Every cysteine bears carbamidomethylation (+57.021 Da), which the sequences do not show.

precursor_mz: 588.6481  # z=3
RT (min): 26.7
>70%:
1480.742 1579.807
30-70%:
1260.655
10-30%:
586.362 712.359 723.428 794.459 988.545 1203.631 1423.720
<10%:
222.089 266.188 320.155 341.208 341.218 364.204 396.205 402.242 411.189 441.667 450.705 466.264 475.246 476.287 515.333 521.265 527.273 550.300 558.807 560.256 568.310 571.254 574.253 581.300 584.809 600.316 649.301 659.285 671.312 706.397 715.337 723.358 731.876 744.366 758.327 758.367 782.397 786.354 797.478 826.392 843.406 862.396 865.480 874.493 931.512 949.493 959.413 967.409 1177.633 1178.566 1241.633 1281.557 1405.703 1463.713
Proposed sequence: AIVGYGSQGHAHALNLR
Certainty: 0.99
Next best: n/a
Modified residues: none
Calculated mass: 1762.9227 Da
Error: -0.1 ppm
Share of listed intensity explained: 80%
Cleavages seen: 13 of 16
Source protein: Ketol-acid reductoisomerase (NADP(+)) (ilvC, B8GXW2)
Position in protein: 20-36
Species: Caulobacter vibrioides
Termini: one end was not made by the enzyme
Residues whose order the peaks leave open: A1-I2, N15-R17
Labelled peaks: b3-H2O 266.188 | b4 341.218 | y3 402.242 | y8++ 466.264 | y4 515.333 | b11++ 521.265 | y15+++ 527.273 | y10-NH3++ 550.300 | y10++ 558.807 | y5 586.362 | y6-NH3 706.397 | y13++ 712.359 | y6 723.428 | y14-H2O++ 731.876 | y7 794.459 | y8 931.512 | y9 988.545 | b12 1178.566 | y11 1203.631 | y12 1260.655 | y13-H2O 1405.703 | y13 1423.720 | y14-NH3 1463.713 | y14 1480.742 | y15 1579.807

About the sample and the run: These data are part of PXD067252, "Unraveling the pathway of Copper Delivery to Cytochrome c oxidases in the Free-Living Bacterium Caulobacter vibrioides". Taxonomy: Caulobacter vibrioides NA1000. The sample: strain: NA1000; material: whole cells. The peptides result from digestion with trypsin. Instrument = timsTOF Pro.